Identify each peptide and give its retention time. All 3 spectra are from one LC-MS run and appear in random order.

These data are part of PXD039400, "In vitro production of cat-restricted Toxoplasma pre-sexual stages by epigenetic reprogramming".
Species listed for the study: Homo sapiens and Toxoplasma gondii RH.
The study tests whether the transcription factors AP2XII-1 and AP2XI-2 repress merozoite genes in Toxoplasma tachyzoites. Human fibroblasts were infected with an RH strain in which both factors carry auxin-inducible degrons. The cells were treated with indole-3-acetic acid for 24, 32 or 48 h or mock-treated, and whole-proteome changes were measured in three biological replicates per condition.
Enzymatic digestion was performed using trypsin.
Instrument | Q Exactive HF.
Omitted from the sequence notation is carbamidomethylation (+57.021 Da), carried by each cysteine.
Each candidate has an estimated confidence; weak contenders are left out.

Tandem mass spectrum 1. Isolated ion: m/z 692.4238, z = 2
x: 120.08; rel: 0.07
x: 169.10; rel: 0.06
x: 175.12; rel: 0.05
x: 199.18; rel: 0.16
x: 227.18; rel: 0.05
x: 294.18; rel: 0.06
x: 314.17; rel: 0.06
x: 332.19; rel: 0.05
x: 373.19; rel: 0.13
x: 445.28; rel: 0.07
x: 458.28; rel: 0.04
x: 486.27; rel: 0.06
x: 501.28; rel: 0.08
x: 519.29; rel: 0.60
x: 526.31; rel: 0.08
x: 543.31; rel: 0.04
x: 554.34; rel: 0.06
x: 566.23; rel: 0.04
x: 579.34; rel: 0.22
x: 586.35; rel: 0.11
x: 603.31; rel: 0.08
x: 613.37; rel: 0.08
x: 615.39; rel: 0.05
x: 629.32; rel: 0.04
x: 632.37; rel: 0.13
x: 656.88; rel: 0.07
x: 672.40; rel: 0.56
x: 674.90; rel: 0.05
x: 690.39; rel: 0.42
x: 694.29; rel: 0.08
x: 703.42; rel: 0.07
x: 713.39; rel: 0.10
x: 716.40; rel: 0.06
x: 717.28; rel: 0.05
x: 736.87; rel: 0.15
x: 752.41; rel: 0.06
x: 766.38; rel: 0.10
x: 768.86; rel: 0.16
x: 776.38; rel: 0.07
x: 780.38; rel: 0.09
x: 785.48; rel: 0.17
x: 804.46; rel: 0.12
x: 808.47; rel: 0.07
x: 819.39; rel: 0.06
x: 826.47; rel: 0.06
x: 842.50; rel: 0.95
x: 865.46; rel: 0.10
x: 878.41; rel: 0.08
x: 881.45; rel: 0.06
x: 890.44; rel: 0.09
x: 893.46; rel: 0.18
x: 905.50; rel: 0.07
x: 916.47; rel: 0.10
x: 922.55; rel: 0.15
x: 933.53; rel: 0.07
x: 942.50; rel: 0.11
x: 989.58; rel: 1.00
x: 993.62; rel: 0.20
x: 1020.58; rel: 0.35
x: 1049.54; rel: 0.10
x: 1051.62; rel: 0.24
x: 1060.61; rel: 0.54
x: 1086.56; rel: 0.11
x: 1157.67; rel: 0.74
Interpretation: ILPAFGIGGILNAK - very strong
Assigned peaks:
x: 120.08; rel: 0.07; label: imm(F)
x: 169.10; rel: 0.06; label: int(PA)
x: 175.12; rel: 0.05; label: none
x: 199.18; rel: 0.16; label: a2
x: 227.18; rel: 0.05; label: b2
x: 294.18; rel: 0.06; label: none
x: 314.17; rel: 0.06; label: none
x: 332.19; rel: 0.05; label: y3
x: 373.19; rel: 0.13; label: int(PAFG)
x: 445.28; rel: 0.07; label: y4
x: 458.28; rel: 0.04; label: none
x: 486.27; rel: 0.06; label: int(PAFGI)
x: 501.28; rel: 0.08; label: none
x: 519.29; rel: 0.60; label: none
x: 526.31; rel: 0.08; label: none
x: 543.31; rel: 0.04; label: none
x: 554.34; rel: 0.06; label: none
x: 566.23; rel: 0.04; label: none
x: 579.34; rel: 0.22; label: y12^2
x: 586.35; rel: 0.11; label: none
x: 603.31; rel: 0.08; label: none
x: 613.37; rel: 0.08; label: none
x: 615.39; rel: 0.05; label: y6
x: 629.32; rel: 0.04; label: none
x: 632.37; rel: 0.13; label: none
x: 656.88; rel: 0.07; label: none
x: 672.40; rel: 0.56; label: y7
x: 674.90; rel: 0.05; label: none
x: 690.39; rel: 0.42; label: none
x: 694.29; rel: 0.08; label: none
x: 703.42; rel: 0.07; label: none
x: 713.39; rel: 0.10; label: none
x: 716.40; rel: 0.06; label: none
x: 717.28; rel: 0.05; label: none
x: 736.87; rel: 0.15; label: none
x: 752.41; rel: 0.06; label: none
x: 766.38; rel: 0.10; label: none
x: 768.86; rel: 0.16; label: none
x: 776.38; rel: 0.07; label: none
x: 780.38; rel: 0.09; label: none
x: 785.48; rel: 0.17; label: y8
x: 804.46; rel: 0.12; label: none
x: 808.47; rel: 0.07; label: b9-H2O
x: 819.39; rel: 0.06; label: none
x: 826.47; rel: 0.06; label: b9
x: 842.50; rel: 0.95; label: y9
x: 865.46; rel: 0.10; label: none
x: 878.41; rel: 0.08; label: none
x: 881.45; rel: 0.06; label: none
x: 890.44; rel: 0.09; label: none
x: 893.46; rel: 0.18; label: none
x: 905.50; rel: 0.07; label: none
x: 916.47; rel: 0.10; label: none
x: 922.55; rel: 0.15; label: none
x: 933.53; rel: 0.07; label: none
x: 942.50; rel: 0.11; label: none
x: 989.58; rel: 1.00; label: y10
x: 993.62; rel: 0.20; label: none
x: 1020.58; rel: 0.35; label: none
x: 1049.54; rel: 0.10; label: none
x: 1051.62; rel: 0.24; label: none
x: 1060.61; rel: 0.54; label: y11
x: 1086.56; rel: 0.11; label: none
x: 1157.67; rel: 0.74; label: y12
tR = 247.5 min

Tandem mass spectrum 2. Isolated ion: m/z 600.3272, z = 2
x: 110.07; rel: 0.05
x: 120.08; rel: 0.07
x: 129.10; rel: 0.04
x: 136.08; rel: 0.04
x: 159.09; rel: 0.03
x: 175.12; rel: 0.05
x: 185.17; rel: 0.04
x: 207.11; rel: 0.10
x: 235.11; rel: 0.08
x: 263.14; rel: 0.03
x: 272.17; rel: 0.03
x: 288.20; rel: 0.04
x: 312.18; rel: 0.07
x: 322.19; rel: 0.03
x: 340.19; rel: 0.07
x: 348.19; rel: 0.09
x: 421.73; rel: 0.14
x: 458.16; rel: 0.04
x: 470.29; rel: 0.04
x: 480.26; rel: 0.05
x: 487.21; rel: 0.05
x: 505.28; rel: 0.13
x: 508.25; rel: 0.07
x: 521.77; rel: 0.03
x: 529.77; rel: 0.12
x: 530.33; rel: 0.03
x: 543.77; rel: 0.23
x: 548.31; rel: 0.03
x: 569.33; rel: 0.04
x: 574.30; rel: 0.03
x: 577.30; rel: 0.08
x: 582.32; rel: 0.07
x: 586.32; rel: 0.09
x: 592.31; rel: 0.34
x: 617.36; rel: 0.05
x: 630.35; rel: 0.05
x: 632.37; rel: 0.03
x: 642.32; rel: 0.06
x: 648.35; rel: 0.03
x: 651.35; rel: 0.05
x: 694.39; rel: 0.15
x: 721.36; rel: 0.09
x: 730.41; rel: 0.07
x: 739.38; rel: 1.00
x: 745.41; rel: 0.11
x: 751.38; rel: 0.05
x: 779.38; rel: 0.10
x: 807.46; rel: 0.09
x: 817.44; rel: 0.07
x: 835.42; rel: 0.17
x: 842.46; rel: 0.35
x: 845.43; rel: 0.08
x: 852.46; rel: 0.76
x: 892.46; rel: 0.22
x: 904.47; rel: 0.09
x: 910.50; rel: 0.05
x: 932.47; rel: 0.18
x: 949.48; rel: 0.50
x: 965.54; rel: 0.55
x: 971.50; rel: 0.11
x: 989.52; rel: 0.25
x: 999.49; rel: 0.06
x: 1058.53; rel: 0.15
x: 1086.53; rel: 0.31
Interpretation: SFLLFSGVSSR - very strong
Assigned peaks:
x: 110.07; rel: 0.05; label: none
x: 120.08; rel: 0.07; label: imm(F)
x: 129.10; rel: 0.04; label: none
x: 136.08; rel: 0.04; label: none
x: 159.09; rel: 0.03; label: none
x: 175.12; rel: 0.05; label: y1
x: 185.17; rel: 0.04; label: none
x: 207.11; rel: 0.10; label: a2
x: 235.11; rel: 0.08; label: b2
x: 263.14; rel: 0.03; label: none
x: 272.17; rel: 0.03; label: none
x: 288.20; rel: 0.04; label: none
x: 312.18; rel: 0.07; label: none
x: 322.19; rel: 0.03; label: none
x: 340.19; rel: 0.07; label: none
x: 348.19; rel: 0.09; label: b3
x: 421.73; rel: 0.14; label: none
x: 458.16; rel: 0.04; label: none
x: 470.29; rel: 0.04; label: none
x: 480.26; rel: 0.05; label: none
x: 487.21; rel: 0.05; label: none
x: 505.28; rel: 0.13; label: y5
x: 508.25; rel: 0.07; label: none
x: 521.77; rel: 0.03; label: none
x: 529.77; rel: 0.12; label: none
x: 530.33; rel: 0.03; label: none
x: 543.77; rel: 0.23; label: none
x: 548.31; rel: 0.03; label: none
x: 569.33; rel: 0.04; label: none
x: 574.30; rel: 0.03; label: y6-H2O
x: 577.30; rel: 0.08; label: none
x: 582.32; rel: 0.07; label: none
x: 586.32; rel: 0.09; label: none
x: 592.31; rel: 0.34; label: y6
x: 617.36; rel: 0.05; label: none
x: 630.35; rel: 0.05; label: none
x: 632.37; rel: 0.03; label: none
x: 642.32; rel: 0.06; label: none
x: 648.35; rel: 0.03; label: none
x: 651.35; rel: 0.05; label: none
x: 694.39; rel: 0.15; label: none
x: 721.36; rel: 0.09; label: y7-H2O
x: 730.41; rel: 0.07; label: none
x: 739.38; rel: 1.00; label: y7
x: 745.41; rel: 0.11; label: none
x: 751.38; rel: 0.05; label: none
x: 779.38; rel: 0.10; label: none
x: 807.46; rel: 0.09; label: none
x: 817.44; rel: 0.07; label: none
x: 835.42; rel: 0.17; label: none
x: 842.46; rel: 0.35; label: none
x: 845.43; rel: 0.08; label: none
x: 852.46; rel: 0.76; label: y8
x: 892.46; rel: 0.22; label: none
x: 904.47; rel: 0.09; label: none
x: 910.50; rel: 0.05; label: none
x: 932.47; rel: 0.18; label: none
x: 949.48; rel: 0.50; label: none
x: 965.54; rel: 0.55; label: y9
x: 971.50; rel: 0.11; label: none
x: 989.52; rel: 0.25; label: none
x: 999.49; rel: 0.06; label: none
x: 1058.53; rel: 0.15; label: none
x: 1086.53; rel: 0.31; label: none
tR = 185.8 min

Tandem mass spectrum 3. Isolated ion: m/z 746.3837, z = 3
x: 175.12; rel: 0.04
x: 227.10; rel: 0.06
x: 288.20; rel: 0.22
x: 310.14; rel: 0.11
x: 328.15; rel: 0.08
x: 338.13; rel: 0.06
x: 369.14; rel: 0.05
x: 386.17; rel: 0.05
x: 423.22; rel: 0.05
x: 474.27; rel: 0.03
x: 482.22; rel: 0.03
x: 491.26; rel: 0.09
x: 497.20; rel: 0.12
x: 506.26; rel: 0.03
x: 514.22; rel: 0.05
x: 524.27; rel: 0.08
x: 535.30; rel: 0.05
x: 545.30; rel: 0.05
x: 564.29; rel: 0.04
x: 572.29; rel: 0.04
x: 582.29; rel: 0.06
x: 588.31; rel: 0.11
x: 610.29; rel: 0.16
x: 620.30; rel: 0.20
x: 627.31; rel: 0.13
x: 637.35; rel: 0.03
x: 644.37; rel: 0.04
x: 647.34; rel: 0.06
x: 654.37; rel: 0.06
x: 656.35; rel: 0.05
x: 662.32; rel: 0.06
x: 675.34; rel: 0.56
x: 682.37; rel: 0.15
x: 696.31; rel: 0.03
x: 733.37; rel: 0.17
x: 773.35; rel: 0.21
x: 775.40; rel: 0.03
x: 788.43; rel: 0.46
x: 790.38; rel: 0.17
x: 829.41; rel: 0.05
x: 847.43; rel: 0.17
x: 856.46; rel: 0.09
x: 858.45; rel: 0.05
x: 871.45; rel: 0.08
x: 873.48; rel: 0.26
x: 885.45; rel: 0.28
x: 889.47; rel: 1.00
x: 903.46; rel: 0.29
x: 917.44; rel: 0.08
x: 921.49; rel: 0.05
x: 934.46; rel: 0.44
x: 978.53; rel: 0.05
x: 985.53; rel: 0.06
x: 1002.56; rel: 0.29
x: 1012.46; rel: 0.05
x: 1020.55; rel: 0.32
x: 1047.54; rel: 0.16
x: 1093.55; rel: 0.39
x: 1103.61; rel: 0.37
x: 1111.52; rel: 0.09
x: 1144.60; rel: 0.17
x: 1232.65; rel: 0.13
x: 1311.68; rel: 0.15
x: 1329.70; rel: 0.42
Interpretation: GLQVHFPAAGDPLSNLEASASR - very strong
Assigned peaks:
x: 175.12; rel: 0.04; label: y1
x: 227.10; rel: 0.06; label: none
x: 288.20; rel: 0.22; label: none
x: 310.14; rel: 0.11; label: none
x: 328.15; rel: 0.08; label: none
x: 338.13; rel: 0.06; label: none
x: 369.14; rel: 0.05; label: none
x: 386.17; rel: 0.05; label: none
x: 423.22; rel: 0.05; label: none
x: 474.27; rel: 0.03; label: none
x: 482.22; rel: 0.03; label: none
x: 491.26; rel: 0.09; label: y5
x: 497.20; rel: 0.12; label: none
x: 506.26; rel: 0.03; label: none
x: 514.22; rel: 0.05; label: none
x: 524.27; rel: 0.08; label: y10^2
x: 535.30; rel: 0.05; label: b5
x: 545.30; rel: 0.05; label: none
x: 564.29; rel: 0.04; label: y11-NH3^2
x: 572.29; rel: 0.04; label: none
x: 582.29; rel: 0.06; label: none
x: 588.31; rel: 0.11; label: none
x: 610.29; rel: 0.16; label: none
x: 620.30; rel: 0.20; label: y6
x: 627.31; rel: 0.13; label: none
x: 637.35; rel: 0.03; label: none
x: 644.37; rel: 0.04; label: none
x: 647.34; rel: 0.06; label: none
x: 654.37; rel: 0.06; label: none
x: 656.35; rel: 0.05; label: none
x: 662.32; rel: 0.06; label: none
x: 675.34; rel: 0.56; label: none
x: 682.37; rel: 0.15; label: b6
x: 696.31; rel: 0.03; label: none
x: 733.37; rel: 0.17; label: none
x: 773.35; rel: 0.21; label: none
x: 775.40; rel: 0.03; label: none
x: 788.43; rel: 0.46; label: none
x: 790.38; rel: 0.17; label: none
x: 829.41; rel: 0.05; label: none
x: 847.43; rel: 0.17; label: y8
x: 856.46; rel: 0.09; label: none
x: 858.45; rel: 0.05; label: none
x: 871.45; rel: 0.08; label: none
x: 873.48; rel: 0.26; label: none
x: 885.45; rel: 0.28; label: none
x: 889.47; rel: 1.00; label: none
x: 903.46; rel: 0.29; label: none
x: 917.44; rel: 0.08; label: y9-NH3
x: 921.49; rel: 0.05; label: b9
x: 934.46; rel: 0.44; label: y9
x: 978.53; rel: 0.05; label: b10
x: 985.53; rel: 0.06; label: none
x: 1002.56; rel: 0.29; label: none
x: 1012.46; rel: 0.05; label: none
x: 1020.55; rel: 0.32; label: none
x: 1047.54; rel: 0.16; label: y10
x: 1093.55; rel: 0.39; label: b11
x: 1103.61; rel: 0.37; label: none
x: 1111.52; rel: 0.09; label: none
x: 1144.60; rel: 0.17; label: y11
x: 1232.65; rel: 0.13; label: none
x: 1311.68; rel: 0.15; label: none
x: 1329.70; rel: 0.42; label: none
Likely also present: EPELFQTVAEGLR (2+, m/z 744.89): 227.10 = b2; 288.20 = y2; 474.27 = y4; 644.37 = y6; 873.48 = y8; 1020.55 = y9
tR = 201.5 min